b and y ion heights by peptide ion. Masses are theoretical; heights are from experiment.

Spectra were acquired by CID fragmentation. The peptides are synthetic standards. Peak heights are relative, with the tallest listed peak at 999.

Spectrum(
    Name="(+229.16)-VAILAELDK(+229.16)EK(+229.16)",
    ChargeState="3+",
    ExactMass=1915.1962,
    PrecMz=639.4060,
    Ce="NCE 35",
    moz=[188.642, 329.239, 376.276, 400.276, 431.792, 489.305, 505.318, 513.360, 545.847, 610.369, 626.444, 645.887, 697.481, 702.429, 706.450, 758.971, 770.971, 794.490, 826.524, 862.576, 939.608, 977.603, 1054.635, 1090.687, 1290.767, 1403.851],
    I=[10, 120, 150, 130, 999, 50, 70, 170, 340, 80, 120, 30, 100, 130, 90, 130, 160, 490, 180, 60, 50, 30, 360, 20, 10, 10],
    annotation=["y1^2", "b1", "y1", "b2", "y3^2", "y4^2", "y2", "b3", "y5^2", "y6^2", "b4", "y7^2", "b5", "y8^2", "b9^2", "y9^2", "b10^2", "y10^2", "b6", "y3", "b7", "y4", "b8", "y5", "y7", "y8"]
)

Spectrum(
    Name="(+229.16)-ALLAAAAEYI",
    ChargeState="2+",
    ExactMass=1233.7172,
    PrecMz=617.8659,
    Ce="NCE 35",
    moz=[295.165, 424.208, 495.245, 527.375, 566.282, 598.413, 637.319, 669.450, 740.487, 811.524, 940.567],
    I=[290, 64, 97, 97, 64, 97, 32, 129, 290, 193, 999],
    annotation=["y2", "y3", "y4", "b3", "y5", "b4", "y6", "b5", "b6", "b7", "b8"]
)

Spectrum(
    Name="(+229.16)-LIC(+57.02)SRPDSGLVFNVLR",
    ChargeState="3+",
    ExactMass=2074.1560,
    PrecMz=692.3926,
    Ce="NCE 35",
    moz=[288.203, 343.254, 387.271, 430.771, 456.338, 478.781, 501.314, 536.295, 579.811, 608.321, 616.369, 648.383, 664.863, 703.401, 714.398, 730.404, 747.451, 787.932, 810.420, 844.953, 859.502, 860.535, 866.962, 894.487, 917.557, 951.029, 1004.589, 1071.582, 1119.616, 1216.668],
    I=[10, 90, 20, 230, 90, 10, 40, 999, 40, 60, 80, 150, 100, 30, 150, 50, 90, 150, 70, 330, 10, 40, 230, 330, 110, 250, 579, 10, 20, 140],
    annotation=["y2", "b1", "y3", "y7^2", "b2", "b6^2", "y4", "b7^2", "b8^2", "b9^2", "b3", "y5", "b10^2", "b4", "b11^2", "y13^2", "y6", "b12^2", "y14^2", "b13^2", "b5", "y7", "y15^2", "b14^2", "y8", "b15^2", "y9", "b7", "y10", "y11"]
)

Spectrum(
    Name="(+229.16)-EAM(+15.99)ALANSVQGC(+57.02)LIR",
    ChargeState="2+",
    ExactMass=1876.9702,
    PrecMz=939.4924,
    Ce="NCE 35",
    moz=[288.203, 359.213, 401.287, 430.250, 559.293, 561.318, 577.285, 615.835, 618.339, 648.322, 651.353, 746.398, 760.390, 761.406, 832.444, 845.466, 932.498, 946.487, 1033.519, 1046.541, 1117.578, 1132.587, 1230.662, 1260.646, 1301.699, 1317.667, 1448.735, 1477.698, 1519.772, 1590.782, 1703.866],
    I=[27, 320, 67, 266, 40, 40, 200, 13, 306, 240, 27, 386, 67, 400, 266, 253, 146, 40, 133, 586, 999, 200, 400, 200, 426, 53, 120, 53, 186, 40, 173],
    annotation=["y2", "b1", "y3", "b2", "y10^2", "y4", "b3", "y11^2", "y5", "b4", "y12^2", "y6", "y14^2", "b5", "b6", "y7", "y8", "b7", "b8", "y9", "y10", "b9", "y11", "b10", "y12", "b11", "y13", "b12", "y14", "b13", "b14"]
)

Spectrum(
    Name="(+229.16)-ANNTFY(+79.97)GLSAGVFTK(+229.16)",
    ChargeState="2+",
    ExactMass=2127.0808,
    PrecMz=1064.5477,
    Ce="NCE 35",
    moz=[301.207, 376.276, 415.250, 477.323, 529.293, 624.392, 630.341, 723.460, 749.881, 777.409, 780.482, 851.519, 857.426, 914.448, 938.551, 1020.439, 1051.635, 1077.460, 1108.656, 1190.544, 1277.577, 1348.614, 1351.686, 1405.635, 1498.754, 1504.703, 1599.802, 1651.772, 1713.845, 1752.820, 1827.888],
    I=[30, 410, 160, 440, 250, 999, 230, 170, 60, 260, 749, 450, 20, 20, 709, 360, 80, 50, 450, 340, 40, 90, 220, 120, 240, 430, 180, 170, 100, 40, 70],
    annotation=["b1", "y1", "b2", "y2", "b3", "y3", "b4", "y4", "y11^2", "b5", "y5", "y6", "y13^2", "y14^2", "y7", "b6", "y8", "b7", "y9", "b8", "b9", "b10", "y10", "b11", "y11", "b12", "y12", "b13", "y13", "b14", "y14"]
)

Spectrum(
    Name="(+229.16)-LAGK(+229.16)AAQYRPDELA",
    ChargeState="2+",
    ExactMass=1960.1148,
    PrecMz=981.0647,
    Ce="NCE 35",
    moz=[343.254, 414.291, 544.261, 549.855, 631.387, 700.362, 709.438, 745.912, 757.964, 774.423, 809.941, 815.477, 828.571, 863.426, 879.999, 899.608, 936.541, 970.645, 1062.521, 1098.703, 1133.559, 1261.767, 1417.868, 1547.838, 1618.875],
    I=[30, 30, 10, 20, 20, 20, 100, 30, 20, 30, 50, 999, 50, 50, 200, 40, 150, 20, 30, 40, 40, 30, 10, 30, 40],
    annotation=["b1", "b2", "y5", "b7^2", "b8^2", "y6", "b9^2", "y11^2", "b10^2", "y12^2", "y13^2", "b11^2", "b4", "y7", "b12^2", "b5", "b13^2", "b6", "y9", "b7", "y10", "b8", "b9", "y12", "y13"]
)

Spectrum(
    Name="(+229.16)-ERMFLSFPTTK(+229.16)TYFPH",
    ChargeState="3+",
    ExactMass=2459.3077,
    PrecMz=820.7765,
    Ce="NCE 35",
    moz=[253.130, 400.198, 453.757, 497.273, 515.314, 561.811, 563.261, 570.807, 619.334, 646.354, 660.861, 664.309, 720.381, 734.395, 777.911, 793.423, 899.010, 906.507, 907.988, 949.534, 973.508, 993.539, 1021.567, 1031.066, 1051.558, 1104.600, 1122.615, 1140.607, 1153.126, 1320.715, 1338.708],
    I=[50, 10, 20, 20, 10, 20, 10, 50, 20, 20, 60, 30, 40, 50, 60, 90, 90, 20, 20, 90, 10, 40, 60, 400, 30, 999, 20, 50, 190, 20, 10],
    annotation=["y2", "y3", "b5^2", "b6^2", "b2", "y7^2", "y4", "b7^2", "b8^2", "b3", "y9^2", "y5", "b10^2", "y10^2", "y11^2", "b4", "b11^2", "b5", "y13^2", "b12^2", "y14^2", "b6", "y6", "b13^2", "y15^2", "b14^2", "y7", "b7", "b15^2", "y9", "b9"]
)

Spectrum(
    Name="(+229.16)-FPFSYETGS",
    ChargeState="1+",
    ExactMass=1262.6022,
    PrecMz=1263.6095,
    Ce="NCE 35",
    moz=[377.239, 474.291, 556.225, 621.360, 643.257, 708.392, 790.325, 871.455, 887.378, 1000.498, 1101.545, 1158.567],
    I=[170, 20, 10, 160, 20, 310, 30, 340, 649, 999, 599, 759],
    annotation=["b1", "b2", "y5", "b3", "y6", "b4", "y7", "b5", "y8", "b6", "b7", "b8"]
)

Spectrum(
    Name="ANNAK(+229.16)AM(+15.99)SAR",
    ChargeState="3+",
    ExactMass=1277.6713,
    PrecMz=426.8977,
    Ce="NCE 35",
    moz=[175.119, 186.087, 246.156, 276.134, 300.130, 333.188, 364.716, 371.167, 400.235, 454.763, 473.753, 480.223, 490.281, 517.269, 547.303, 551.261, 552.787, 604.324, 728.425],
    I=[38, 166, 26, 38, 64, 230, 205, 102, 218, 704, 77, 243, 577, 26, 999, 628, 192, 26, 13],
    annotation=["y1", "b2", "y2", "y5^2", "b3", "y3", "b5^2", "b4", "b6^2", "y6^2", "b7^2", "y4", "y7^2", "b8^2", "y8^2", "y5", "b9^2", "y9^2", "b5"]
)

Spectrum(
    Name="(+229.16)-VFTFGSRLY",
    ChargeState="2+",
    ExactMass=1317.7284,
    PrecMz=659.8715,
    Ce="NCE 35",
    moz=[295.165, 329.239, 451.266, 476.307, 495.756, 512.792, 538.298, 569.335, 577.355, 595.320, 724.423, 742.388, 781.445, 843.436, 868.477, 990.504],
    I=[40, 270, 20, 150, 30, 999, 40, 230, 220, 100, 160, 140, 130, 210, 100, 649],
    annotation=["y2", "b1", "y3", "b2", "y8^2", "b7^2", "y4", "b8^2", "b3", "y5", "b4", "y6", "b5", "y7", "b6", "y8"]
)